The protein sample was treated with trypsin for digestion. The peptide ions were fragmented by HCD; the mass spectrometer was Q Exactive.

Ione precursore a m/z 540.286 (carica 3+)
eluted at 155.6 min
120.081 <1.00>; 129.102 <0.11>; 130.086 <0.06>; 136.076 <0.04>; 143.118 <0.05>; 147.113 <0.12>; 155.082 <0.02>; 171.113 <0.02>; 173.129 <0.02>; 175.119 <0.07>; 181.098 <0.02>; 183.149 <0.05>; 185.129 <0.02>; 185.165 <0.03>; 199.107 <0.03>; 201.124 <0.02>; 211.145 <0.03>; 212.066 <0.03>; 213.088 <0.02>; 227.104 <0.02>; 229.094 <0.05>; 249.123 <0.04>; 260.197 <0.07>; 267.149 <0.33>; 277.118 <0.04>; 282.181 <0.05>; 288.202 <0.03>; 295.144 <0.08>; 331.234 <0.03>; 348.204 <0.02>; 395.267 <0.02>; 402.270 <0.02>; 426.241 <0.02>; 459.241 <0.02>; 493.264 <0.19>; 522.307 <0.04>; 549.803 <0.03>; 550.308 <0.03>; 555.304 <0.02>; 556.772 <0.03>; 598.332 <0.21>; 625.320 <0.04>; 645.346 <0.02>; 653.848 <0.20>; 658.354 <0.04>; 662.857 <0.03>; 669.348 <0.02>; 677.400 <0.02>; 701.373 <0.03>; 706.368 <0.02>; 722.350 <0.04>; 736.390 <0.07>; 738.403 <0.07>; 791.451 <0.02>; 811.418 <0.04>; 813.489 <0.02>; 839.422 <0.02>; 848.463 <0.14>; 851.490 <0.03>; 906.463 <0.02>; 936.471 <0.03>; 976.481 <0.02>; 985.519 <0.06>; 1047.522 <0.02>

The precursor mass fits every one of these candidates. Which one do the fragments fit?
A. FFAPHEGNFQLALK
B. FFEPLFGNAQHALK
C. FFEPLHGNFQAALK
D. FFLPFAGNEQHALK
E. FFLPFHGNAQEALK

C, sequence FFEPLHGNFQAALK. How many b and y ions match? 6 for A, 10 for B, 13 for C, 7 for D and 6 for E.

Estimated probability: 0.99
Labelled peaks: 147.113 [y1 +K], 260.197 [y2 +L], 331.234 [y3 +A], 402.270 [y4 +A], 677.400 [y6 +FQ], 848.463 [y8 +GN], 985.519 [y9 +H], 493.264 [y9++], 549.803 [y10++ +L], 598.332 [y11++ +P], 662.857 [y12++ +E], 736.390 [y13++ +F], 295.144 [b2 +FF], 129.102 [y1-H2O], 130.086 [y1-NH3], 653.848 [y12-H2O++], 267.149 [a2], 183.149 [int. PL-CO], 185.129 [int. AL], 199.107 [int. EP-CO], 211.145 [int. PL], 227.104 [int. EP], 249.123 [int. FE-CO], 277.118 [int. FE], 348.204 [int. PLH], 120.081 [imm. F], 550.308 [y10++ isotope]